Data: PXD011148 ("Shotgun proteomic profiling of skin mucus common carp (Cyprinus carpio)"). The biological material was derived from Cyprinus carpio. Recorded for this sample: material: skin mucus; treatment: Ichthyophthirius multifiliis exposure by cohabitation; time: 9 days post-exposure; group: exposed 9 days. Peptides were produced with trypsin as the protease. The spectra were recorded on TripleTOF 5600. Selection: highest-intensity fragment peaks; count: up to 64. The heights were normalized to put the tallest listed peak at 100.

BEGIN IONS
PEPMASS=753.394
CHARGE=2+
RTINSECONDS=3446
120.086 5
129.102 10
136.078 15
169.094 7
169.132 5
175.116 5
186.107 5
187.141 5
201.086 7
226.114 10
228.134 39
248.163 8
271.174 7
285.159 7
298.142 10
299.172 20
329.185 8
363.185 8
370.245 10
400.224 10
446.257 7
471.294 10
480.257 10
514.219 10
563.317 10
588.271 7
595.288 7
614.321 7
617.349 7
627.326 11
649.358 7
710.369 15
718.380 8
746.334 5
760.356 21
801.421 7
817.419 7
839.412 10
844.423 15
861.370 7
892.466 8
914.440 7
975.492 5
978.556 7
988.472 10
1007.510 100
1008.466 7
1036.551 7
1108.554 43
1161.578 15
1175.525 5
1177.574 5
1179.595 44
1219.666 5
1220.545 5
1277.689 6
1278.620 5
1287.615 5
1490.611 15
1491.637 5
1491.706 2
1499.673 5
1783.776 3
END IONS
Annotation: y2 at 248.163, y3 at 363.185, y6 at 710.369, y7 at 839.412, y9 at 1007.510, y10 at 1108.554, y11 at 1179.595, b3 at 228.134, y1-H2O at 129.102, y11-H2O at 1161.578, b8-H2O at 649.358, internal AE at 201.086, internal PAE at 298.142
Top candidate: GGLVATPAEFSIDTK - high
Monoisotopic mass: 1504.7773 Da; Intensity explained: 44%; Backbone bonds with an ion: 8 of 14; Order not shown by the fragments: G1-L3, P7-A8, F10-I12, T14-K15